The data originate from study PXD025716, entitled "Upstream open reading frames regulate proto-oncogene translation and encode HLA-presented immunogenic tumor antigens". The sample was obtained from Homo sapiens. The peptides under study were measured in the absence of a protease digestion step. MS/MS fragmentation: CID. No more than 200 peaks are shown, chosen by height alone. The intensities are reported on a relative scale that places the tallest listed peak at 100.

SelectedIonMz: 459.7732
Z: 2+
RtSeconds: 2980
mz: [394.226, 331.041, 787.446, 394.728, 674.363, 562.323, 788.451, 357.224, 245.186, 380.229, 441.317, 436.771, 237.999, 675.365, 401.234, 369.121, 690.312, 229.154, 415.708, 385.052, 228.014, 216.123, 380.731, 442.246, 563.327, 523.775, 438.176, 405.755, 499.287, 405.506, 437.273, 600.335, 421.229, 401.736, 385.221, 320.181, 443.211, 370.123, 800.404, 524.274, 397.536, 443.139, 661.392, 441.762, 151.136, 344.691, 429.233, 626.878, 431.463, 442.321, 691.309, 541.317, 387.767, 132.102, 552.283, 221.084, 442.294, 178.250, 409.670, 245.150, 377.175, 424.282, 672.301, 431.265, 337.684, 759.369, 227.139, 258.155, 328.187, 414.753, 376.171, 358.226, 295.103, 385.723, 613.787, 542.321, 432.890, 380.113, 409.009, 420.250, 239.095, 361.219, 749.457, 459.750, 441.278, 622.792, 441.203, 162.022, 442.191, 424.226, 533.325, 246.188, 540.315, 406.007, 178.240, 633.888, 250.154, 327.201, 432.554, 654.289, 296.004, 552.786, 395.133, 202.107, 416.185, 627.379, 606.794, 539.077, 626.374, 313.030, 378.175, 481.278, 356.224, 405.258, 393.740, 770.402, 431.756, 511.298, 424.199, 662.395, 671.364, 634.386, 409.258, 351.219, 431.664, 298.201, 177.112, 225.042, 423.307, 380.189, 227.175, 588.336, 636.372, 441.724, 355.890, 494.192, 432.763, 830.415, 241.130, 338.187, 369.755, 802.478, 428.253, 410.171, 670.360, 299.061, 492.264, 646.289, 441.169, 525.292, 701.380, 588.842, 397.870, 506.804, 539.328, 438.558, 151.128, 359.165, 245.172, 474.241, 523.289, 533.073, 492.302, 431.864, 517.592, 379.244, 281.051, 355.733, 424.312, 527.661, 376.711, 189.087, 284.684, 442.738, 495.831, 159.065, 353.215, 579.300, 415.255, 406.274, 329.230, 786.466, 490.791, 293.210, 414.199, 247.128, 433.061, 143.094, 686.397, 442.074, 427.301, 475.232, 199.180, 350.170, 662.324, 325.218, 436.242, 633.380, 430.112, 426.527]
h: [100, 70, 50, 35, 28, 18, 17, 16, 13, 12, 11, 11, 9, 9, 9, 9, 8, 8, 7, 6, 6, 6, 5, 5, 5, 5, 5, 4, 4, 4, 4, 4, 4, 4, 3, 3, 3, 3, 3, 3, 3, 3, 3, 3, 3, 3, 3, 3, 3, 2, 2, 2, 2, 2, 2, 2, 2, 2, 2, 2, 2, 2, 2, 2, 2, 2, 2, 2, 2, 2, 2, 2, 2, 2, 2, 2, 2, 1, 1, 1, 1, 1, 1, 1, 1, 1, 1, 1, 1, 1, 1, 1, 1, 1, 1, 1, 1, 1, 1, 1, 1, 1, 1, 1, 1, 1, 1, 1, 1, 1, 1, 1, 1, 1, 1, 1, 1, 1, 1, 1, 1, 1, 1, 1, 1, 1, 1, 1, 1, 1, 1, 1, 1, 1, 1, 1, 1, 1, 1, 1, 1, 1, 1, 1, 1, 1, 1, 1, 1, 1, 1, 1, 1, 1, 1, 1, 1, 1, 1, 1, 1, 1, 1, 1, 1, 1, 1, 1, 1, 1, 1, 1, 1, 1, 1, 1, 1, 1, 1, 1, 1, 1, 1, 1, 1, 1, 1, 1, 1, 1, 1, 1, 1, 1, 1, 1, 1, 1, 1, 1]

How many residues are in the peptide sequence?
The peptide is 8 residues long.

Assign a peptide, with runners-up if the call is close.
TRVPGYLL
Match probability: 95%

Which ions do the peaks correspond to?
132.102 -> y1; 227.175 -> y2-H2O; 241.130 -> b2-NH3; 245.186 -> y2; 246.188 -> y2 13C; 258.155 -> b2; 329.230 -> a3; 337.684 -> b6++; 338.187 -> b6++ 13C; 357.224 -> b3; 358.226 -> b3 13C; 385.221 -> b7-H2O++; 385.723 -> b7-H2O++ 13C; 394.226 -> b7++; 394.728 -> b7++ 13C; 511.298 -> b5; 562.323 -> y5; 563.327 -> y5 13C; 661.392 -> y6; 662.395 -> y6 13C; 674.363 -> b6; 675.365 -> b6 13C; 787.446 -> b7; 788.451 -> b7 13C

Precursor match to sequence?
Computed m/z 459.7740, giving -1.7 ppm error.

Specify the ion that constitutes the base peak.
What appears at m/z 394.226 is b7++, namely the first 7 residues (TRVPGYL), charge 2+.

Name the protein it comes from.
Protein FAM110A (FAM110A, Q9BQ89), residues 22 to 29.